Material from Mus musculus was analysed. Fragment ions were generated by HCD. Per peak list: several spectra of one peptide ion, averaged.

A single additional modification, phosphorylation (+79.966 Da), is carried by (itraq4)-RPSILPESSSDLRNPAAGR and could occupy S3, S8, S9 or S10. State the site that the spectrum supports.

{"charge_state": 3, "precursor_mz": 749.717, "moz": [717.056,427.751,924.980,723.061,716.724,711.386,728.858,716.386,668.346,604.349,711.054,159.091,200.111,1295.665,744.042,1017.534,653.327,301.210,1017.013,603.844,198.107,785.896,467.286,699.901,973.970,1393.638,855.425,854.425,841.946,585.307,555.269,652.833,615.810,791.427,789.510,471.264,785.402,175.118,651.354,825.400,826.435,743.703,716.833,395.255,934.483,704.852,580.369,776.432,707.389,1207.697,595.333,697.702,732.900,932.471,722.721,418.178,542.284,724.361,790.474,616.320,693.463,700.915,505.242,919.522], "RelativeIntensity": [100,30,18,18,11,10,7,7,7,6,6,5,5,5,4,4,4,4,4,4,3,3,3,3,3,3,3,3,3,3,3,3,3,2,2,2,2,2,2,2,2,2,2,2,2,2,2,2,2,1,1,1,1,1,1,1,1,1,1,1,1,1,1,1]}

site: S3 | peptide: (itraq4)-RPS(ph)ILPESSSDLRNPAAGR. The observation of y14++ at 728.858, y16++ at 841.946 and b7 at 1017.534 is consistent with S3 and inconsistent with S8. S3 fits y14++ at 728.858, y16++ at 841.946 and b7 at 1017.534; the alternative, S9, fails to. S3, not S10, is consistent with y14++ at 728.858, y16++ at 841.946 and b7 at 1017.534.

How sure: 99%
Peaks accounted for: 717.056 parent-H3PO4+++, 427.751 y8++, 924.980 y18-H3PO4++, 728.858 y14++, 1295.665 b11-H3PO4, 744.042 parent-NH3+++, 1017.534 b7, 301.210 b1, 785.896 y15++ isotope, 467.286 b3-H3PO4, 973.970 y18++, 1393.638 b11, 841.946 y16++, 585.307 y6, 615.810 y12++, 791.427 b5, 471.264 y5, 785.402 y15++, 175.118 y1, 743.703 parent-H2O+++, 580.369 b4-H3PO4, 616.320 y12++ isotope, 693.463 b5-H3PO4